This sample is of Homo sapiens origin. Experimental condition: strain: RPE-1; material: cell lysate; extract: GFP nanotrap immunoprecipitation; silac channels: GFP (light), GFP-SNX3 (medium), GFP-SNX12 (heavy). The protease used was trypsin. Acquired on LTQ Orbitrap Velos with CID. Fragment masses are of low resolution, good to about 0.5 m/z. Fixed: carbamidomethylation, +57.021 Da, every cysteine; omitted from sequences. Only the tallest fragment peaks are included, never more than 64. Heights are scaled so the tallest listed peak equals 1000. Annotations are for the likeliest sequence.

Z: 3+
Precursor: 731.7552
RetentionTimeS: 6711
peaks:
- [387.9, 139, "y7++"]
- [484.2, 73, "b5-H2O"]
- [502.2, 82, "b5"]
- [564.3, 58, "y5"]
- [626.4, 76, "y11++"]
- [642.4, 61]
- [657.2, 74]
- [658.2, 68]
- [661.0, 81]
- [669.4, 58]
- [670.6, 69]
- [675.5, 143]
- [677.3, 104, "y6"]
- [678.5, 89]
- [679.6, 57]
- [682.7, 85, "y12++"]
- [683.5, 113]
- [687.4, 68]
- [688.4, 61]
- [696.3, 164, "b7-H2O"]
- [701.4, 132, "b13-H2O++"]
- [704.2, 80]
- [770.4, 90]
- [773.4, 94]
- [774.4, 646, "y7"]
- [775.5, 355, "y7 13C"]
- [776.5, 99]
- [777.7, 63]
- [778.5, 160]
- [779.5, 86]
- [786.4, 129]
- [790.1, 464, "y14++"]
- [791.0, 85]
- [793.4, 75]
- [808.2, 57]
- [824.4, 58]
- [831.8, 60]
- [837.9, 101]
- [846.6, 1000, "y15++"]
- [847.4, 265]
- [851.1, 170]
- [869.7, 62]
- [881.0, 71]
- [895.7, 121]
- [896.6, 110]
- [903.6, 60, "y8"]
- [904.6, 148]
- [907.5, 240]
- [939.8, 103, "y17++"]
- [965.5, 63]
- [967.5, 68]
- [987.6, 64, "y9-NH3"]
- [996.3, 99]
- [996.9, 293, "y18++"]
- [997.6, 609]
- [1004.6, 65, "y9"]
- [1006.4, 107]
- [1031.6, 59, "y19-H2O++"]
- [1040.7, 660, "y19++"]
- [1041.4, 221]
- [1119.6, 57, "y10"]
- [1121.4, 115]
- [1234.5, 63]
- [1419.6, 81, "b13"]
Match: ISDSVLVDIK[Label:2H(4)]DTEPLIQTAK[Label:2H(4)]
P(correct): 0.99
Other contenders: -
Modifications: a SILAC label on K10 and a SILAC label on K20 | Elemental formula: C96H157[2H]8N23O34 | Error: +2.1 ppm | Matched intensity: 51% | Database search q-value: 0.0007 | Protein's organism: Homo sapiens | Measured neutral mass: 2192.244 Da | Order not fixed by the main ion series: S4-V5, V7-D8, I16-K20